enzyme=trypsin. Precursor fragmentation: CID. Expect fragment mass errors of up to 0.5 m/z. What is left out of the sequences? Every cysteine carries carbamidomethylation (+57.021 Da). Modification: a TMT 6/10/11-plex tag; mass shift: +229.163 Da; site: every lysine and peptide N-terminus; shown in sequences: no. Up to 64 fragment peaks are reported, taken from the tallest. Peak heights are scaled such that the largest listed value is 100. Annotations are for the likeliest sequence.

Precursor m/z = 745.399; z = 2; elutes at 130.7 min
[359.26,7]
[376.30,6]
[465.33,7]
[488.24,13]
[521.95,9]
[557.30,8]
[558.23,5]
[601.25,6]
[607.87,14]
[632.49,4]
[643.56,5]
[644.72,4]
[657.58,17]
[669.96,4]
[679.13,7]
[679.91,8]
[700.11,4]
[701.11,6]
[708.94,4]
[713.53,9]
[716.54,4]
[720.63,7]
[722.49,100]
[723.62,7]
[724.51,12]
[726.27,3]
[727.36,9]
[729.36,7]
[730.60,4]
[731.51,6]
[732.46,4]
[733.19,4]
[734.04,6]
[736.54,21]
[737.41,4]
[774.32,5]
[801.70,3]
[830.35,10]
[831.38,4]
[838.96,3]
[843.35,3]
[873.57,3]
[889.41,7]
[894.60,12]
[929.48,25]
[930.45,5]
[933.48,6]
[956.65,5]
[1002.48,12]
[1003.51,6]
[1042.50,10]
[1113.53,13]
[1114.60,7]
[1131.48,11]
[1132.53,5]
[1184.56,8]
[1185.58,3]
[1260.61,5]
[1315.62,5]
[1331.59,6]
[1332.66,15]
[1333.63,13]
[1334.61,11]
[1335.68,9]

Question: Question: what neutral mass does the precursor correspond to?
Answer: 1488.783 Da, calculated as (m/z − 1.00728) × 2.

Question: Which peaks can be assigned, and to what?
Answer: 774.32: y7+ | 889.41: y8+ +S(+27.99) | 1002.48: y9+ +L | 1131.48: y10+ +E | 488.24: b2+ +EE | 601.25: b3+ +L | 830.35: b5+ +S(+27.99)N | 929.48: b6+ +V | 1042.50: b7+ +L | 1113.53: b8+ +A | 1184.56: b9+ +A | 1315.62: b10+ +M | 736.54: p-H2O++ | 831.38: b5+ 13C | 930.45: b6+ 13C | 1003.51: y9+ 13C | 1114.60: b8+ 13C | 1132.53: y10+ 13C | 1185.58: b9+ 13C

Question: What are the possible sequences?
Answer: EELS(+27.99)NVLAAMR
Reliability: 90%

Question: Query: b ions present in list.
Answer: b2, b3, b5, b6, b7, b8, b9 and b10.